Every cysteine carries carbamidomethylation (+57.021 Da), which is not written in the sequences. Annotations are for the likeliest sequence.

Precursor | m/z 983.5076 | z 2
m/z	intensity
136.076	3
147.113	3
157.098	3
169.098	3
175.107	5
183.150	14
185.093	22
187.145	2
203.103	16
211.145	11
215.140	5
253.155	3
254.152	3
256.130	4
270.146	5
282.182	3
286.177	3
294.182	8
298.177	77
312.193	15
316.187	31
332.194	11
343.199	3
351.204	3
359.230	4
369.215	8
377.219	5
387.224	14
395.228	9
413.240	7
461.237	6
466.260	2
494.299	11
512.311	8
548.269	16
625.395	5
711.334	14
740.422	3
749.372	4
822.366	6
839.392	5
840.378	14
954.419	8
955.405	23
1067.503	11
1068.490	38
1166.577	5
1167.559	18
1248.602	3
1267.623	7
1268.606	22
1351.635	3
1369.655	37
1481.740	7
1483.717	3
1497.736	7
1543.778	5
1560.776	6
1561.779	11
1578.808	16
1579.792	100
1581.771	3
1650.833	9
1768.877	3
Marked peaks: 147.113 y1 +K | 332.194 y3 +GQ | 461.237 y4 +E | 548.269 y5 +S | 711.334 y6 +Y | 840.378 y7 +Q(+0.98) | 955.405 y8 +D | 1068.490 y9 +I | 1167.559 y10 +V | 1268.606 y11 +T | 1369.655 y12 +T | 1579.792 y14 +PL | 1650.833 y15 +A | 203.103 b2 +TT | 316.187 b3 +L | 387.224 b4 +A | 822.366 y7-H2O | 1351.635 y12-H2O | 1561.779 y14-H2O | 185.093 b2-H2O | 298.177 b3-H2O | 369.215 b4-H2O | 175.107 a2 | 359.230 a4 | 169.098 internal AP | 183.150 internal PL-CO | 187.145 internal TL-CO | 211.145 internal PL | 215.140 internal TL | 282.182 internal LAP | 286.177 internal TLA | 294.182 internal PLT-H2O | 312.193 internal PLT | 413.240 internal PLTT | 512.311 internal PLTTV | 625.395 internal PLTTVI | 136.076 immonium Y
Hits:
1) TTLAPLTTVIDQ(+0.98)YSEGQK - fairly confident
Calculated monoisotopic mass: 1964.9943 Da | Mass error: +3.3 ppm | Explained intensity: 80% | Bonds covered: 14 of 17 | From protein: Biotin carboxylase (SMACR_09567, A0A8S8ZG96) | Organism: Sordaria macrospora

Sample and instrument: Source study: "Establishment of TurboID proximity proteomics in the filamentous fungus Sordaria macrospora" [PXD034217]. Material from Sordaria macrospora was analysed. The sample: material: mycelium; medium: Sordaria Westergaard's medium with 50 nM biotin and 40 mg/L arginine; time: 4 days growth; treatment: biotin boost 10 µM, 30 min; extract: biotin affinity purification (Strep-Tactin). Proteins were digested with trypsin. Mass spectrometer used: Q Exactive HF. Processing: isotope clusters collapsed and converted to charge 1; other peaks left as measured.